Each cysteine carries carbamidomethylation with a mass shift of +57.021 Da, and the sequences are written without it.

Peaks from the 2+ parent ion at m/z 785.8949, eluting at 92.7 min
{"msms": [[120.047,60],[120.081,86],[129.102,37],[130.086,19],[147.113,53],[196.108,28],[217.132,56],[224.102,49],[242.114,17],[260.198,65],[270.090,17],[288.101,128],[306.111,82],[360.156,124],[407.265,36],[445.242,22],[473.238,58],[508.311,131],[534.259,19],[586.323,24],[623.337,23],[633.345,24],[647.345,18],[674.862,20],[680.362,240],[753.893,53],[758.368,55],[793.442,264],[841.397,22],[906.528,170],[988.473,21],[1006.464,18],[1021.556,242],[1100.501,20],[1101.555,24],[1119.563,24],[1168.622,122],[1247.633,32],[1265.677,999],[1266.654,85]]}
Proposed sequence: GTM(ox)PFDILGDTFLK (prob. 0.99)
Mods: oxidation on M3 | Elemental formula: C72H111N15O22S | Calculated mass: 1569.7749 Da | Mass error: +0.2 ppm | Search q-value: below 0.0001 | Taxon: Sordaria macrospora | Measured neutral mass: 1569.775 Da | Stretches of unproven order: G1-M3
Fragment ions: y11 1265.677; y7 793.442; y9 1021.556; y6 680.362; y8 906.528; y4 508.311; b3-H2O 288.101; int(PFD) 360.156; y10 1168.622; imm F 120.081; b3 306.111; y2 260.198; int(PFDI) 473.238; y1 147.113; parent-CH4SO++ 753.893; y1-H2O 129.102; y3 407.265; int(PFDIL) 586.323; y11++ 633.345; y5 623.337; y1-NH3 130.086; b3-CH4SO 242.114

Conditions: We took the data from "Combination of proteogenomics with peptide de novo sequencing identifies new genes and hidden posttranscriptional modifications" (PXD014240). The sample material stems from Sordaria macrospora. Sample conditions: strain: R19027 (wild type); genotype: wild type; genome: PRJNA391581; material: mycelium; time: 7 days; medium: BMM liquid medium; method: trypsin digestion, pH 8. Proteins were cut into peptides with trypsin.